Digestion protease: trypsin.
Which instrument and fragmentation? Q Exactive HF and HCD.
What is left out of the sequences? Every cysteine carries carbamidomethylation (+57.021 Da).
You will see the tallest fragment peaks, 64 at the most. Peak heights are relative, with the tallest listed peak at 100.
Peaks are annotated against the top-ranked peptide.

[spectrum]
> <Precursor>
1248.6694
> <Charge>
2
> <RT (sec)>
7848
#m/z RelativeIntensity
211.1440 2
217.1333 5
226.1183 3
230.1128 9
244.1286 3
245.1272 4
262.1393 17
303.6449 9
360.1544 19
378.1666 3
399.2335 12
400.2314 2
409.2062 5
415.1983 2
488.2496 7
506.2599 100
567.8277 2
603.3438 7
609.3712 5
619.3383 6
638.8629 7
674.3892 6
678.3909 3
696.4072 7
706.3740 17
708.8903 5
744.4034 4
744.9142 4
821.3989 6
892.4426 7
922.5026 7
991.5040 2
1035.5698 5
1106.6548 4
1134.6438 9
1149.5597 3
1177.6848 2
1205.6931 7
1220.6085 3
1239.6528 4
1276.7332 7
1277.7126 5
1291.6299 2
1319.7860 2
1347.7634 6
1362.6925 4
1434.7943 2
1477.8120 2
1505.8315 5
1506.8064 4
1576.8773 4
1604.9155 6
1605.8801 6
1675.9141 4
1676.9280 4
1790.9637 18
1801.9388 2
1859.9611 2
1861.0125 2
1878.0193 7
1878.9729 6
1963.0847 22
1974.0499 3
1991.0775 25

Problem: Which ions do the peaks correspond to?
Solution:
ion	m/z
y2 +DK	262.1393
y3 +F	409.2062
y4 +P	506.2599
y5 +L	619.3383
y6 +S	706.3740
y7 +D	821.3989
y8 +A	892.4426
y9 +V	991.5040
y11 +SA	1149.5597
y12 +A	1220.6085
y13 +A	1291.6299
y14 +A	1362.6925
b3 +RIE	399.2335
b5 +PL	609.3712
b6 +S	696.4072
b8 +PE	922.5026
b9 +L	1035.5698
b10 +V	1134.6438
b11 +A	1205.6931
b12 +A	1276.7332
b12^2	638.8629
b13 +A	1347.7634
b13^2	674.3892
b14 +S	1434.7943
b15 +A	1505.8315
b16 +V	1604.9155
b17 +A	1675.9141
b18 +D	1790.9637
b19 +S	1878.0193
b20 +L	1991.0775
y2-18	244.1286
y4-18	488.2496
b6-18	678.3909
b14-18^2	708.8903
b15-18^2	744.4034
b15-17^2	744.9142
b19-18	1859.9611
b20-17	1974.0499
a10	1106.6548
a11	1177.6848
a20	1963.0847
parent-18^2	1239.6528
int. PL	211.1440
int. PF-28	217.1333
int. AAS	230.1128
int. PF	245.1272
int. PFD	360.1544
b17 isotope	1676.9280

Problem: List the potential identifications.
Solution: RIEPLSPELVAAASAVADSLPFDK (confidence 99%)

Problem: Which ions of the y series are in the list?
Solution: y2, y3, y4, y5, y6, y7, y8, y9, y11, y12, y13 and y14.

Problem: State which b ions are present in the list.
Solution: b3, b5, b6, b8, b9, b10, b11, b12, b13, b14, b15, b16, b17, b18, b19 and b20.